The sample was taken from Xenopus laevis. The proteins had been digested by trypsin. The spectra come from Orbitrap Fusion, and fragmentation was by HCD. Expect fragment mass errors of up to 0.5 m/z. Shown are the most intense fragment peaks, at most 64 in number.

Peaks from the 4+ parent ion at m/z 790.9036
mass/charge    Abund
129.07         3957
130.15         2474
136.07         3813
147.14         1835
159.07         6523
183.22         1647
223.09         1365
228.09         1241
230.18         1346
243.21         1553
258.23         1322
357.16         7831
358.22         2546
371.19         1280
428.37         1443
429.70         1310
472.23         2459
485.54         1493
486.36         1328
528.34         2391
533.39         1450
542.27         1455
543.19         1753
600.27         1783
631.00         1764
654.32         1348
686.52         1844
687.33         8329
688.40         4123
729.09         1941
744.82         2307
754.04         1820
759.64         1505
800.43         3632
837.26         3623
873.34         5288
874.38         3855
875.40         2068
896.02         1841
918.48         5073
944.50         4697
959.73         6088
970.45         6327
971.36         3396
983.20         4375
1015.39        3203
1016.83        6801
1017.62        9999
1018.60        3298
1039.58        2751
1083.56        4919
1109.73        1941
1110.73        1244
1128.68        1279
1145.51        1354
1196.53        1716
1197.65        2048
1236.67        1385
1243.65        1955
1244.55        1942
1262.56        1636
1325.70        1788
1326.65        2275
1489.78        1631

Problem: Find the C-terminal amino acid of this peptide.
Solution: Lysine, i.e. K.

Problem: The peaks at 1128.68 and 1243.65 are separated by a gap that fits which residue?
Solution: The observed gap, 114.97, agrees with the residue mass of aspartate (D), 115.03.

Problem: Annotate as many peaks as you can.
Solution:
m/z 129.07: y1-H2O
m/z 136.07: imm Y
m/z 147.14: y1
m/z 159.07: imm W
m/z 243.21: y2-NH3
m/z 357.16: y3
m/z 358.22: y3 isotope
m/z 428.37: b8++
m/z 472.23: y4
m/z 542.27: b10++
m/z 600.27: y5
m/z 686.52: y12++
m/z 687.33: y6
m/z 688.40: y6 isotope
m/z 744.82: b13++
m/z 837.26: y15++
m/z 873.34: y7
m/z 918.48: y16++
m/z 944.50: y8
m/z 959.73: b17++ or y25+++
m/z 970.45: b9
m/z 971.36: b9 isotope
m/z 983.20: y17++
m/z 1015.39: y9
m/z 1016.83: b18++ or y27+++
m/z 1039.58: y18++
m/z 1083.56: b10
m/z 1128.68: y10
m/z 1196.53: b11
m/z 1243.65: y11
m/z 1325.70: b12

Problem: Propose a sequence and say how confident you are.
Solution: LGNPTRSEDLIEYGPFKDIAAWSQDPLK
Assignment confidence: 0.99

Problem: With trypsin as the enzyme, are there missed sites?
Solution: 2: after R6 and K17.

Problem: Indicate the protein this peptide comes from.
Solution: Dolichyl-diphosphooligosaccharide--protein glycosyltransferase subunit 1 (rpn1.L, Q7ZXV2), residues 176 to 203; the same sequence is also encoded elsewhere (other genes: 1).